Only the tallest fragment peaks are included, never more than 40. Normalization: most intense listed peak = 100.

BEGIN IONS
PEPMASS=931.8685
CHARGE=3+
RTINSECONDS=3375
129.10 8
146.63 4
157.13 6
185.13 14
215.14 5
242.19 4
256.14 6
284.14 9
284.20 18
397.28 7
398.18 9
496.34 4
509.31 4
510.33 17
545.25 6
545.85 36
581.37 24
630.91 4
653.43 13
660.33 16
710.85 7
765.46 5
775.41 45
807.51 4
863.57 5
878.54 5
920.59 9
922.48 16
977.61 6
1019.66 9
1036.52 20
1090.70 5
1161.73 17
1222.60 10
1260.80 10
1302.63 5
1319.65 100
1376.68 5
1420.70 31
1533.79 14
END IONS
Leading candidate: ALVLKQPIGVAAVITPWNFPSAMITR (99%)
Modified residues: none
Monoisotopic mass: 2792.5775 Da
Protein match: Succinate-semialdehyde dehydrogenase, mitochondrial (ALDH5A1, P51649)
Protein positions: 188-213
Species: Homo sapiens
Residues the ladder does not order: A1-L2, K5-Q6, P7-I8, P20-R26
Peak annotations:
1319.65 → y(11)
775.41 → y(7)
545.85 → b(11)^2
1420.70 → y(12)
581.37 → b(12)^2
1036.52 → y(9)
284.20 → b(3)
1161.73 → b(12)
510.33 → b(10)^2
660.33 → y(11)^2
922.48 → y(8)
1533.79 → y(13)
185.13 → b(2)
653.43 → b(6)
1222.60 → y(10)
1260.80 → b(13)
398.18 → int(PWN)
284.14 → int(PW)
920.59 → b(9)
1019.66 → b(10)
710.85 → y(12)^2
397.28 → b(4)
256.14 → int(PW-28)
157.13 → a(2)
545.25 → int(PWNF)
863.57 → b(8)
1090.70 → b(11)
215.14 → int(IT)
1302.63 → y(11)-17
242.19 → int(LK)
509.31 → int(PIGVAA)
630.91 → b(13)^2

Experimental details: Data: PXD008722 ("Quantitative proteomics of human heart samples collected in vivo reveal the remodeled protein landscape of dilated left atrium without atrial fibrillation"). Species: Homo sapiens. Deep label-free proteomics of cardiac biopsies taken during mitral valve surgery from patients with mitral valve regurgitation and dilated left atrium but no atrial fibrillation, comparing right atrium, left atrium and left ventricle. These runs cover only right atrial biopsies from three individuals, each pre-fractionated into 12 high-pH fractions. Experimental condition: material: right atrium biopsy; clinical group: mitral valve regurgitation; fraction: 8. Digestion protease: trypsin. Setup: Q Exactive, HCD.